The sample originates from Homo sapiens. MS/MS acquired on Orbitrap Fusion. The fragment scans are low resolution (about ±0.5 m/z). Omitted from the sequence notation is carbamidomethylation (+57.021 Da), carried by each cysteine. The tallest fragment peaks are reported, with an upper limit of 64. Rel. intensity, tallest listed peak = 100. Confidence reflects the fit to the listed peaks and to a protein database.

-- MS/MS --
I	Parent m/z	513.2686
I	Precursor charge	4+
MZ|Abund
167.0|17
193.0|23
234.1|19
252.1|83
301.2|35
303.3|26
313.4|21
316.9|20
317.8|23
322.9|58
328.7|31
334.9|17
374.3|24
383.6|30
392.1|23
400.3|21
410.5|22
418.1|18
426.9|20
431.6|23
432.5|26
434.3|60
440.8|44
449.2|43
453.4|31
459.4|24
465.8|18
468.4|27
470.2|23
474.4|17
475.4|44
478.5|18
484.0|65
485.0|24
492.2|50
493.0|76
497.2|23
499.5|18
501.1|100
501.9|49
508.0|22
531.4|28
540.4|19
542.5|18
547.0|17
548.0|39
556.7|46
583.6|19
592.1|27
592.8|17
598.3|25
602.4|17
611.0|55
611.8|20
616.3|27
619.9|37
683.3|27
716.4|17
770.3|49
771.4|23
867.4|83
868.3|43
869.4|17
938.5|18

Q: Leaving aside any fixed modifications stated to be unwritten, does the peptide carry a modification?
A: Reportable modification: yes; a heavy SILAC label on R1, a heavy SILAC label on K2 and a heavy SILAC label on K19.

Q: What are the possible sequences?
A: R[Label:13C(6)15N(4)]K[Label:13C(6)15N(2)]PPTANNSQAPSTNSEPK[Label:13C(6)15N(2)]
Chance of being right: 0.99
Alternatives: none close

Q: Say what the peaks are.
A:
y2: 252.1
y6: 683.3
y7: 770.3
y8: 867.4
y8^2: 434.3
y9: 938.5
y9^2: 470.2
b3: 400.3
b5: 598.3
b8^2: 449.2
b9^2: 493.0
b10^2: 556.7
y2-H2O: 234.1
y7 isotope: 771.4
y8 isotope: 868.3

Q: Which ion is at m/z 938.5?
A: m/z 938.5 corresponds to y9, i.e. the last 9 residues (APSTNSEPK), charge 1+.